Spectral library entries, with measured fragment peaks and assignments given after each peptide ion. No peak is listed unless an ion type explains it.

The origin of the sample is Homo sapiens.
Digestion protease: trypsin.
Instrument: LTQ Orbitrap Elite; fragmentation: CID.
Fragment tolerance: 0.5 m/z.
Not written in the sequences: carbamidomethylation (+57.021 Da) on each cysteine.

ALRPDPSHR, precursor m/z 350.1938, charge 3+
175.06	5	y1
185.15	3	b2
239.69	16	y4-H2O^2+
248.73	100	y4^2+
312.19	8	y2
325.87	13	b6^2+
341.02	16	b3
344.35	18	prec-H2O^3+
399.21	10	y3
432.84	16	y7^2+
553.37	58	b5
554.39	13	b5 isotope
Posterior probability: 99%